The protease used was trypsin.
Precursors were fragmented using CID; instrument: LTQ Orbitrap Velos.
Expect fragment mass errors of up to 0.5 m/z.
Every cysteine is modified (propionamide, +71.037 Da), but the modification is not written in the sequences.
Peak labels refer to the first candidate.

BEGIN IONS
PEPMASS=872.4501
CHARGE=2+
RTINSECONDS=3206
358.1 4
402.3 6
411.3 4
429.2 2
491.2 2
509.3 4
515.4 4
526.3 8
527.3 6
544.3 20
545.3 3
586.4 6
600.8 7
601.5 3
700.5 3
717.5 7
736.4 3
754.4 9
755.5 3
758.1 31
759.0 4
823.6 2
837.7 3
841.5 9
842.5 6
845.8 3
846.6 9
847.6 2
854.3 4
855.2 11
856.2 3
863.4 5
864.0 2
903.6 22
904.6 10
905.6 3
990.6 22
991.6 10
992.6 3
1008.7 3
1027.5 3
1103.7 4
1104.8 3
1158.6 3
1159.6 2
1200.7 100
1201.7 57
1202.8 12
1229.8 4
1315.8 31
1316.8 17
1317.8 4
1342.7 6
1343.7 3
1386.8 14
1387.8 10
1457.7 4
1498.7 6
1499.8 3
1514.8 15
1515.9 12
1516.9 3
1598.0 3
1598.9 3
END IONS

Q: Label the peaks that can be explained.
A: {"y4": 402.3, "y5 +L": 515.4, "y6 +A": 586.4, "y7 +M": 717.5, "y8 +E": 846.6, "y9 +G": 903.6, "y10 +S": 990.6, "y11 +L": 1103.7, "y12 +P": 1200.7, "y13 +D": 1315.8, "y14 +A": 1386.8, "y16 +GA": 1514.8, "y16++": 758.1, "b4": 358.1, "b5 +A": 429.2, "b6 +D": 544.3, "b8 +PL": 754.4, "b9 +S": 841.5, "b11 +GE": 1027.5, "b12 +M": 1158.6, "b13 +A": 1229.8, "b14 +L": 1342.7, "b16 +GV": 1498.7, "b17 +V": 1598.0, "y7-NH3": 700.5, "b5-H2O": 411.3, "b6-H2O": 526.3, "b8-H2O": 736.4, "b9-H2O": 823.6, "b6 isotope": 545.3, "b8 isotope": 755.5, "b9 isotope": 842.5, "y8 isotope": 847.6, "y9 isotope": 904.6, "y10 isotope": 991.6, "y11 isotope": 1104.8, "b12 isotope": 1159.6, "y12 isotope": 1201.7, "y13 isotope": 1316.8, "b14 isotope": 1343.7, "y14 isotope": 1387.8, "b16 isotope": 1499.8, "y16 isotope": 1515.9, "b17 isotope": 1598.9}

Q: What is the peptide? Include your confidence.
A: {"TQGAADPLSGEMALGVVK": "firm, 99%"}

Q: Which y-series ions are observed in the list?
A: y4, y5, y6, y7, y8, y9, y10, y11, y12, y13, y14 and y16.